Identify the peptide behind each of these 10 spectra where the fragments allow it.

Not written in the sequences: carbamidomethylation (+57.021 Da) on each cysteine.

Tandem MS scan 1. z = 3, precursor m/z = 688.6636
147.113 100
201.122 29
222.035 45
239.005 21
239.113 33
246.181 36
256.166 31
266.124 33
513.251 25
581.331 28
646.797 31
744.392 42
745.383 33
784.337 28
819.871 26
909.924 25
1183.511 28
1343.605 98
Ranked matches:
1) GVVTHQGSSADSGHYTAYVK (90%)
Molecular formula: C89H134N26O31
Calculated mass: 2062.9708 Da
Explained intensity: 67%
Measured neutral mass: 2062.969 Da
Ions assigned: 147.113 is y1, 201.122 is int(VT), 239.113 is int(TH), 246.181 is y2, 256.166 is b3, 266.124 is int(HQ), 513.251 is y9^2, 581.331 is y5, 744.392 is y6, 784.337 is b16-NH3^2, 819.871 is b17-NH3^2, 909.924 is b18^2, 1183.511 is b13

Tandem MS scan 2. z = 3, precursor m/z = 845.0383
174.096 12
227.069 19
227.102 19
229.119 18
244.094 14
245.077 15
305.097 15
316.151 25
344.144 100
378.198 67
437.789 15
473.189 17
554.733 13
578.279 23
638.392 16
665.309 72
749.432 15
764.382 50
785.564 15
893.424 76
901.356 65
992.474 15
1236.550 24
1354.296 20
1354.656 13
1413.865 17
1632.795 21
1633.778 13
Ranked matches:
1) [Acetyl]-SDVEENNAPEVADEVEVSAESGSK (90%)
Molecular formula: C102H161N27O48
Calculated mass: 2532.0987 Da
Explained intensity: 77%
Measured neutral mass: 2532.093 Da
Ions assigned: 227.069 is b2-H2O, 227.102 is int(PE), 229.119 is int(VE), 244.094 is int(EN), 245.077 is b2, 316.151 is a3, 344.144 is b3, 378.198 is y4, 473.189 is b4, 578.279 is y6, 665.309 is y7, 764.382 is y8, 893.424 is y9, 901.356 is b8, 992.474 is y10, 1236.550 is y12

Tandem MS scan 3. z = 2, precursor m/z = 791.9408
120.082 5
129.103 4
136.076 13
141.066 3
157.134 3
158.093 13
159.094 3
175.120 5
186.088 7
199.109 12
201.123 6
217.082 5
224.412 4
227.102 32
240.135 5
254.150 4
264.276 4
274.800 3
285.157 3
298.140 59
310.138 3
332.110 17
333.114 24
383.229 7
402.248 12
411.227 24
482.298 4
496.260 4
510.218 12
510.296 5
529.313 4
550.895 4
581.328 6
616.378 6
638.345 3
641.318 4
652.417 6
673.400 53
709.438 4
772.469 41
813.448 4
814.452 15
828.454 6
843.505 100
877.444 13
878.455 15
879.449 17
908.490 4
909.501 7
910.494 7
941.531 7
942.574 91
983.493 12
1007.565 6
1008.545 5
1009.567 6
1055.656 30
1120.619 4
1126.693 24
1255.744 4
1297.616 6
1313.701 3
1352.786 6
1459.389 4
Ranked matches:
1) ETPEALVAVGTLGLGR (99%)
Molecular formula: C69H119N19O23
Calculated mass: 1581.8726 Da
Explained intensity: 66%
Measured neutral mass: 1581.867 Da
Ions assigned: 158.093 is y1-NH3, 175.120 is y1, 199.109 is int(TP), 227.102 is int(PE), 298.140 is int(PEA), 310.138 is b3-H2O, 402.248 is y4, 411.227 is int(PEAL), 510.218 is b5-H2O, 510.296 is int(PEALV), 581.328 is int(PEALVA), 616.378 is y6, 641.318 is b6, 673.400 is y7, 772.469 is y8, 843.505 is y9, 910.494 is b9, 942.574 is y10, 1055.656 is y11, 1126.693 is y12, 1255.744 is y13, 1352.786 is y14

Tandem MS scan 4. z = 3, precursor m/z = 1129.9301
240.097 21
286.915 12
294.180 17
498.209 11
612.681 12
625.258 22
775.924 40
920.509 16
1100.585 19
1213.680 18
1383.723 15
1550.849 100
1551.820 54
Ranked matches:
1) [Gln->pyro-Glu]-QQEQQPPVPAEEAPLVLPPINEAVAAIIDEAK (60%)
2) other (40%)
Measured neutral mass: 3386.768 Da
Ions assigned: 240.097 is b2, 294.180 is int(PPV), 625.258 is b5, 775.924 is y15^2, 1550.849 is y15

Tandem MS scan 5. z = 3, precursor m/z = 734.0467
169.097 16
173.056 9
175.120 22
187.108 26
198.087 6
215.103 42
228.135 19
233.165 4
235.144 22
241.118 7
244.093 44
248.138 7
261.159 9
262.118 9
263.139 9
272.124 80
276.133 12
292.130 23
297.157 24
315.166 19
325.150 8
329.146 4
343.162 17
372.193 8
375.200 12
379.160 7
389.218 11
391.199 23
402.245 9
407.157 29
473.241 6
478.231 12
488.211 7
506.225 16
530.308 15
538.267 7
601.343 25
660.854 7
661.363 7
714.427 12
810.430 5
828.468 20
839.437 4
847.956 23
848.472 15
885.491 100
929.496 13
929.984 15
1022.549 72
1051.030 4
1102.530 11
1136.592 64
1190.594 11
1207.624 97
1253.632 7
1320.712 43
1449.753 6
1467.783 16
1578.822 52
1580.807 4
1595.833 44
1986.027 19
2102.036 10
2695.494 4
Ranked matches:
1) VDGAYVQFLANHGNLAQNIR (99%)
Molecular formula: C97H150N30O29
Calculated mass: 2199.1185 Da
Explained intensity: 87%
Measured neutral mass: 2199.118 Da
Ions assigned: 173.056 is int(DG), 175.120 is y1, 187.108 is a2, 215.103 is b2, 228.135 is int(VQ), 233.165 is int(FL-CO), 235.144 is int(YV-CO), 244.093 is int(DGA), 248.138 is int(QF-CO), 261.159 is int(FL), 263.139 is int(YV), 272.124 is b3, 276.133 is int(QF), 292.130 is int(GAY), 315.166 is a4, 325.150 is b4-H2O, 343.162 is b4, 375.200 is int(VQF), 389.218 is int(QFL), 391.199 is int(YVQ), 402.245 is y3, 407.157 is int(DGAY), 478.231 is a5, 488.211 is b5-H2O, 506.225 is b5, 530.308 is y4, 538.267 is int(YVQF), 601.343 is y5, 660.854 is y12^2, 714.427 is y6, 828.468 is y7, 839.437 is y15-NH3^2, 847.956 is y15^2, 885.491 is y8, 929.496 is y16^2, 1022.549 is y9, 1051.030 is y19^2, 1136.592 is y10, 1190.594 is y11-NH3, 1207.624 is y11, 1320.712 is y12, 1467.783 is y13, 1578.822 is y14-NH3, 1595.833 is y14, 1986.027 is y18

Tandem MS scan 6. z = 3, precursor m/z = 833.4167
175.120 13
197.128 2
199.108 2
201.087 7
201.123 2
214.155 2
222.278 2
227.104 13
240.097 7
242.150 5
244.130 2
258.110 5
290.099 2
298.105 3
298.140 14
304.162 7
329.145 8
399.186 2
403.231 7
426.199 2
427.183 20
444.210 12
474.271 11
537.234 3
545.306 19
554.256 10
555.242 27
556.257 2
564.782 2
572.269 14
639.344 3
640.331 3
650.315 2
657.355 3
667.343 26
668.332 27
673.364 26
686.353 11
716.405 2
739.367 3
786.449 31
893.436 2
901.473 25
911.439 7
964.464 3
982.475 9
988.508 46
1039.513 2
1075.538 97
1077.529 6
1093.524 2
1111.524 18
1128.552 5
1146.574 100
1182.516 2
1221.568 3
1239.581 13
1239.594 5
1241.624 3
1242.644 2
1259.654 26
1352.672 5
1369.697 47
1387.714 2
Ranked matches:
1) EADKQIPEAEQLASSDIQAAVER (99%)
Molecular formula: C104H172N30O41
Calculated mass: 2497.2296 Da
Explained intensity: 93%
Measured neutral mass: 2497.228 Da
Ions assigned: 175.120 is y1, 199.108 is int(PE-CO), 201.087 is b2, 214.155 is int(QI-CO), 227.104 is int(PE), 240.097 is int(EQ-H2O), 242.150 is int(QI), 244.130 is int(DK), 258.110 is int(EQ), 290.099 is int(SSD), 298.105 is b3-H2O, 298.140 is int(PEA), 304.162 is y2, 329.145 is int(AEQ), 403.231 is y3, 426.199 is b4-H2O, 427.183 is b4-NH3, 444.210 is b4, 474.271 is y4, 545.306 is y5, 554.256 is b5-H2O, 555.242 is b5-NH3, 564.782 is y11-H2O^2, 572.269 is b5, 667.343 is b6-H2O, 668.332 is b6-NH3, 673.364 is y6, 786.449 is y7, 893.436 is b8-H2O, 901.473 is y8, 911.439 is b8, 964.464 is b9-H2O, 982.475 is b9, 988.508 is y9, 1039.513 is b20-H2O^2, 1075.538 is y10, 1093.524 is b10-H2O, 1111.524 is b10, 1128.552 is y11-H2O, 1146.574 is y11, 1221.568 is b11-H2O, 1239.581 is b11, 1242.644 is y12-NH3, 1259.654 is y12, 1352.672 is b12, 1369.697 is y13-H2O, 1387.714 is y13

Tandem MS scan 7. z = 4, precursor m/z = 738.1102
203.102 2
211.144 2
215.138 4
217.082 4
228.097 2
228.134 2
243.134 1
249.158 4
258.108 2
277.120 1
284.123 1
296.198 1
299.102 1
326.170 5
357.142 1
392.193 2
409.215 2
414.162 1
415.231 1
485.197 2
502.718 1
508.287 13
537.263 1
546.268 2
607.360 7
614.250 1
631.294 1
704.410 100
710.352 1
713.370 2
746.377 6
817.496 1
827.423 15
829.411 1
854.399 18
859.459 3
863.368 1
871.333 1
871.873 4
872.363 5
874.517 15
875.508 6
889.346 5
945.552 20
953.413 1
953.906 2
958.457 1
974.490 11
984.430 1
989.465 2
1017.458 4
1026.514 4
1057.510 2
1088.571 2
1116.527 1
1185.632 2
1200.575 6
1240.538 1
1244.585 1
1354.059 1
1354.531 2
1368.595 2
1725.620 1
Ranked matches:
1) SGTEGAEQEPPRETSADYVAGLPVVSFR (90%)
Molecular formula: C127H197N35O46
Calculated mass: 2948.4152 Da
Explained intensity: 60%
Measured neutral mass: 2948.412 Da
Ions assigned: 211.144 is int(LP), 228.097 is b3-H2O, 228.134 is int(VAG), 258.108 is int(EQ), 296.198 is int(PVV), 357.142 is b4-H2O, 392.193 is y3-NH3, 409.215 is y3, 414.162 is b5-H2O, 485.197 is b6-H2O, 508.287 is y4, 607.360 is y5, 614.250 is b7-H2O, 704.410 is y6, 817.496 is y7, 863.368 is b17-NH3^2, 871.333 is b9-H2O, 871.873 is b17^2, 874.517 is y8, 889.346 is b9, 945.552 is y9, 953.413 is b18^2, 953.906 is b18^2 isotope, 1368.595 is b13

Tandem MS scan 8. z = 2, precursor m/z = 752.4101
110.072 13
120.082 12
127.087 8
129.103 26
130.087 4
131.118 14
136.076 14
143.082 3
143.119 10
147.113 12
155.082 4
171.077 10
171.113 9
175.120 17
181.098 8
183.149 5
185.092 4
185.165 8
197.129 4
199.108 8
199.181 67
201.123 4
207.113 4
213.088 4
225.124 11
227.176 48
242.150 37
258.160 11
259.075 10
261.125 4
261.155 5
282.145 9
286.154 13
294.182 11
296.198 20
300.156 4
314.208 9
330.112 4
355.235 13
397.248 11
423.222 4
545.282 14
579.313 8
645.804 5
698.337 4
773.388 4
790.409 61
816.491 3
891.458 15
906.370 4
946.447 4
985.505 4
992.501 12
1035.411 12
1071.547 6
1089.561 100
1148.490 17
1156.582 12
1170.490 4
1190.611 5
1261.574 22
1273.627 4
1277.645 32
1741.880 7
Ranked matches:
1) ILSTPTTPNGVEFK (90%)
Molecular formula: C68H110N16O22
Calculated mass: 1502.7981 Da
Explained intensity: 61%
Measured neutral mass: 1502.806 Da
Ions assigned: 120.082 is immonium F, 129.103 is y1-H2O, 130.087 is y1-NH3, 147.113 is y1, 171.113 is int(TP-CO), 181.098 is int(TP-H2O), 199.108 is int(TP), 199.181 is a2, 201.123 is int(LS), 227.176 is b2, 282.145 is int(TPT-H2O), 294.182 is y2, 296.198 is b3-H2O, 300.156 is int(TPT), 314.208 is b3, 397.248 is b4-H2O, 423.222 is y3, 545.282 is y10^2, 579.313 is y5, 773.388 is y7-NH3, 790.409 is y7, 891.458 is y8, 992.501 is y9, 1071.547 is y10-H2O, 1089.561 is y10, 1190.611 is y11, 1277.645 is y12

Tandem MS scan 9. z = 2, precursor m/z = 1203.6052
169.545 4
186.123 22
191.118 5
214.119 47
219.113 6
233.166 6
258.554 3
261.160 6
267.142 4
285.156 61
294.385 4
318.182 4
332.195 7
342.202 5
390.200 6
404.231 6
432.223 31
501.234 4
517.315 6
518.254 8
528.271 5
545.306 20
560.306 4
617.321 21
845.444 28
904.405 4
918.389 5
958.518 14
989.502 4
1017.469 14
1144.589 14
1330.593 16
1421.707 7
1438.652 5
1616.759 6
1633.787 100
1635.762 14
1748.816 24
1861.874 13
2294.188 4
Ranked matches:
1) NVAFLLDPDNYWIEVVQNEK (99%)
Molecular formula: C111H164N26O34
Calculated mass: 2405.1903 Da
Explained intensity: 86%
Measured neutral mass: 2405.196 Da
Ions assigned: 186.123 is a2, 191.118 is int(AF-CO), 214.119 is b2, 219.113 is int(AF), 233.166 is int(FL-CO), 261.160 is int(FL), 267.142 is b3-H2O, 285.156 is b3, 318.182 is int(VAF), 332.195 is int(AFL), 342.202 is int(LLD), 390.200 is y3, 404.231 is a4, 432.223 is b4, 501.234 is y4-NH3, 517.315 is a5, 518.254 is y4, 528.271 is b5-NH3, 545.306 is b5, 617.321 is y5, 845.444 is y7, 958.518 is y8, 1144.589 is y9, 1421.707 is y11, 1616.759 is y13-NH3, 1633.787 is y13, 1748.816 is y14, 1861.874 is y15

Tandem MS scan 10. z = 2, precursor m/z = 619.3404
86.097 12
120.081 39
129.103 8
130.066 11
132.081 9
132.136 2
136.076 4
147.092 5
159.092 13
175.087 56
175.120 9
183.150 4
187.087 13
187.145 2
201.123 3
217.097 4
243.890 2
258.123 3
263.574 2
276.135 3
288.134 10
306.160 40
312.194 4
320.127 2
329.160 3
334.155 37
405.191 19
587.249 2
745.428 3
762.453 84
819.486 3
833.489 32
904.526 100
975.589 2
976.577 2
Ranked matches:
1) FWAAPLTYLR (90%)
Molecular formula: C62H88N14O13
Calculated mass: 1236.6655 Da
Explained intensity: 73%
Measured neutral mass: 1236.666 Da
Ions assigned: 86.097 is immonium L/I, 120.081 is immonium F, 136.076 is immonium Y, 159.092 is immonium W, 175.120 is y1, 258.123 is int(WA), 306.160 is a2, 312.194 is int(PLT), 329.160 is int(WAA), 334.155 is b2, 405.191 is b3, 745.428 is y6-NH3, 762.453 is y6, 833.489 is y7, 904.526 is y8

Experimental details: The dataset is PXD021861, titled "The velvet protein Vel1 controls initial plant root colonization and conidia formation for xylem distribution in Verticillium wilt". The sample analysed here came from Verticillium dahliae JR2. Proteins were digested with trypsin. Spectra from Q Exactive HF. Fragments with a clear isotope pattern were recalculated as singly charged ions.